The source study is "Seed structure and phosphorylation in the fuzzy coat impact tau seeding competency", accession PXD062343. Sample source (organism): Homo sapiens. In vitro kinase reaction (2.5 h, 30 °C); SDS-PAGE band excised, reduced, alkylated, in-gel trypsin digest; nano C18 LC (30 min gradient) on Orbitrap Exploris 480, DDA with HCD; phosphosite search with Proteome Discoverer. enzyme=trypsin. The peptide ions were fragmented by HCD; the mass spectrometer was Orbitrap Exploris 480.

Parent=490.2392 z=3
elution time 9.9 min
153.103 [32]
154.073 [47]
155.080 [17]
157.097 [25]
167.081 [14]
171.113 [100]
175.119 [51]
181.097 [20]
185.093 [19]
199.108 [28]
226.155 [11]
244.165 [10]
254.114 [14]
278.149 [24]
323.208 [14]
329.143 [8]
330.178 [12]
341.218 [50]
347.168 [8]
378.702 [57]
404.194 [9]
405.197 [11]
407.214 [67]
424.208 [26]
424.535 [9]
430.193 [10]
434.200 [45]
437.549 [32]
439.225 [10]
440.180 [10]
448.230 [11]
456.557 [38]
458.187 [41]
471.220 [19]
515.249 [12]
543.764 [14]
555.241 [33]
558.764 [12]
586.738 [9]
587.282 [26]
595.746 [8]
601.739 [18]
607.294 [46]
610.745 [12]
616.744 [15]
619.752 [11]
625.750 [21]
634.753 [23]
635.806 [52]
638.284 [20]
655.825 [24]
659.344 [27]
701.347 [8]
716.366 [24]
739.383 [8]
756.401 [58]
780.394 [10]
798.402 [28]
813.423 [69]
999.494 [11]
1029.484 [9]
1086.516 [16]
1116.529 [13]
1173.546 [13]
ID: TPPSSGE[Carbamidomethyl]PPKSGDR
Probability: 0.45
Competing matches: TPPSSGEPPK[Carbamidomethyl]SGDR, 0.20; TPPSSE[Carbamidomethyl]GPPKSGDR, 0.05
Annotated peaks for the first candidate:
- 171.113: a(2)
- 756.401: y(7)
- 378.702: y(7)²⁺
- 635.806: y(12)²⁺
- 175.119: y(1)
- 434.200: y(4)
- 456.557: y(13)³⁺
- 199.108: b(2)
- 659.344: y(6)
- 587.282: y(11)²⁺
- 424.208: y(12)³⁺
- 278.149: b(3)-H2O
- 181.097: b(2)-H2O
- 1086.516: y(10)
- 543.764: y(10)²⁺
- 323.208: internal PPK
- 1173.546: y(11)
- 330.178: y(6)²⁺
- 999.494: y(9)
- 347.168: y(3)